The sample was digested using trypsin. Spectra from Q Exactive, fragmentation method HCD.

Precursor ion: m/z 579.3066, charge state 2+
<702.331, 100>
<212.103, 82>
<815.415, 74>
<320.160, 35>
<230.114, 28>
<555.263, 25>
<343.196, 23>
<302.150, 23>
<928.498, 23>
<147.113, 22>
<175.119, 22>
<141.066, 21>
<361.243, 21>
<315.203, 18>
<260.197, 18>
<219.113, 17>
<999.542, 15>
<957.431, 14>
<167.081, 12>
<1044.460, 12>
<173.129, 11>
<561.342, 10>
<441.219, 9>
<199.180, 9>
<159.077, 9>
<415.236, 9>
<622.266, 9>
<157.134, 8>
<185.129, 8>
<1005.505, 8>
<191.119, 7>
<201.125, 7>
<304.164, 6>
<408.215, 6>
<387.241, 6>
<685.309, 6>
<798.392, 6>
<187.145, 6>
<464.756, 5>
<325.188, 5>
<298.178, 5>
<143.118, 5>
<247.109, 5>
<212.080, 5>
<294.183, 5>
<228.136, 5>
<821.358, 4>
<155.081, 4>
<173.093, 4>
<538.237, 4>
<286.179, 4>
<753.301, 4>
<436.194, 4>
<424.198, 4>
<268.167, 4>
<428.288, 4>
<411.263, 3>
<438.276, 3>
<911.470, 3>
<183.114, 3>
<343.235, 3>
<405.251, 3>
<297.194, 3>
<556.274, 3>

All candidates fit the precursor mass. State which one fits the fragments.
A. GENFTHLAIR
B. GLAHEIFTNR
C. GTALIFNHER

(C)
Compare the matched b and y ions: 1 for A, 1 for B and 13 for C.

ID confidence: very strong
Annotated peaks: y1 = 175.119, y2 = 304.164, y3 = 441.219, y4 = 555.263, y5 = 702.331, y6 = 815.415, y6^2+ = 408.215, y7 = 928.498, y7^2+ = 464.756, y8 = 999.542, b2 = 159.077, b3 = 230.114, b4 = 343.196, y3-NH3 = 424.198, y4-NH3 = 538.237, y5-NH3 = 685.309, y6-NH3 = 798.392, y7-NH3 = 911.470, b2-H2O = 141.066, b3-H2O = 212.103, b4-H2O = 325.188, b5-H2O = 438.276, a4 = 315.203, int(TA-H2O) = 155.081, int(AL-CO) = 157.134, int(TA) = 173.093, int(AL) = 185.129, int(TAL-H2O) = 268.167, int(TAL) = 286.179